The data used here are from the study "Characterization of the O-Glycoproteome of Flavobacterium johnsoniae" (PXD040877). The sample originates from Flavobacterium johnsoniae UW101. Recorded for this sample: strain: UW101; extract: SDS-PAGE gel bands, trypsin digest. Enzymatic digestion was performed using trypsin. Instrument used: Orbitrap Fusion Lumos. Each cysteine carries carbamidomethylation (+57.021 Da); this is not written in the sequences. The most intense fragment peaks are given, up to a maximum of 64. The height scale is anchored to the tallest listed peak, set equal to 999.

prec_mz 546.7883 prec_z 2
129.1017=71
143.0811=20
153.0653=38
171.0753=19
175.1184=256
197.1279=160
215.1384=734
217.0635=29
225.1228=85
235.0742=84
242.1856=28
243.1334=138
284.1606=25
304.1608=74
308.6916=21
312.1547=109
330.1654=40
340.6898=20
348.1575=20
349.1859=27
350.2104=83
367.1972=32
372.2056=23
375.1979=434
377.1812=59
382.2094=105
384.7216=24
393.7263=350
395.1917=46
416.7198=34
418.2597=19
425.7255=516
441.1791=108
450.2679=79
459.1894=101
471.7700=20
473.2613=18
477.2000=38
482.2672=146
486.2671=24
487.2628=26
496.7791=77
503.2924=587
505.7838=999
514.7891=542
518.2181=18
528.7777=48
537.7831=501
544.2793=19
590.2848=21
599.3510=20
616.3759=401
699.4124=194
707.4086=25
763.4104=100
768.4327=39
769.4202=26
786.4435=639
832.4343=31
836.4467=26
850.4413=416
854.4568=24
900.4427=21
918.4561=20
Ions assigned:
y1	175.1184
y2	304.1608
y3	375.1979
y4	503.2924
y5	616.3759
y5 2+	308.6916
y6	763.4104
y6 2+	382.2094
y7	850.4413
y7 2+	425.7255
y8 2+	482.2672
b2	243.1334
b3	330.1654
b4	477.2000
b5	590.2848
b8	918.4561
y4-NH3	486.2671
y5-NH3	599.3510
y6-CH4SO	699.4124
y6-CH4SO 2+	350.2104
y7-CH4SO	786.4435
y7-H2O	832.4343
y7-CH4SO 2+	393.7263
y7-H2O 2+	416.7198
y8-CH4SO 2+	450.2679
y8-H2O 2+	473.2613
b2-H2O	225.1228
b3-H2O	312.1547
b4-H2O	459.1894
b8-CH4SO	854.4568
b8-H2O	900.4427
a2	215.1384
precursor-CH4SO 2+	514.7891
precursor-H2O 2+	537.7831
internal SM[Oxidation]-H2O	217.0635
internal SM[Oxidation]	235.0742
internal IK	242.1856
internal LSM[Oxidation]	348.1575
Matches:
1. ELSM[Oxidation]IKAER [confident]
PTMs: oxidation on M4 | Elemental formula: C45H81N13O16S | Error: -2.2 ppm | Share of listed intensity explained: 78% | Protein: Proline dehydrogenase (Fjoh_2814, A5FG39)